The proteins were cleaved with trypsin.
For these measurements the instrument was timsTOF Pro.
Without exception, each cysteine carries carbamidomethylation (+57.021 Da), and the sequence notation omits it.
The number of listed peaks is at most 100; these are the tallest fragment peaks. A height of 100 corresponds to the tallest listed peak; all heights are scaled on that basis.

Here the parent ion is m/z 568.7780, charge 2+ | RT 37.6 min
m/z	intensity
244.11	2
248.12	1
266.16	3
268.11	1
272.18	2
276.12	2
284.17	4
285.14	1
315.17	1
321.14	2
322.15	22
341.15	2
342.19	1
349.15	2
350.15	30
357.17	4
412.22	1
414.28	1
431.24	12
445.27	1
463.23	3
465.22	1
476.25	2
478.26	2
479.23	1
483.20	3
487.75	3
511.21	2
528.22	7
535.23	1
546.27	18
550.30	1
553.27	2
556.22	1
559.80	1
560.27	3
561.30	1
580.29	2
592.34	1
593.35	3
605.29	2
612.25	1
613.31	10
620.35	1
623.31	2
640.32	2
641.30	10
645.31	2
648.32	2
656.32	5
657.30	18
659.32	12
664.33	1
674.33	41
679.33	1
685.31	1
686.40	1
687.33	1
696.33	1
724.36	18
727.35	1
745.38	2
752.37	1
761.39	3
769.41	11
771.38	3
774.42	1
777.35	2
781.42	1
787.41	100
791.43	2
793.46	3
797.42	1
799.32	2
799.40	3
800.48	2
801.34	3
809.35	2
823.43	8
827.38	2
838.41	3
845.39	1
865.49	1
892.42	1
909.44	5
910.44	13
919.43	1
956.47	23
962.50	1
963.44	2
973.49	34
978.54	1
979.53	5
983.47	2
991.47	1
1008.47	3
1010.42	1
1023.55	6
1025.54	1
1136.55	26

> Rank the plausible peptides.
YWLQDFHK (confidence 99%)

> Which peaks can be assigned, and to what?
787.41  y6
674.33  y5
973.49  y7
350.15  b2
1136.55  prec
956.47  y7-NH3
322.15  a2
657.30  y5-NH3
546.27  y4
431.24  y3
769.41  y6-H2O
528.22  int(QDFH)
656.32  y5-H2O
284.17  y2
560.27  prec-NH3++
266.16  y2-H2O
463.23  b3

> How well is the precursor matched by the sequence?
The calculated m/z equals 568.7798; accordingly, the error equals -3.2 ppm.

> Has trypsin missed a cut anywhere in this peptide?
It has none.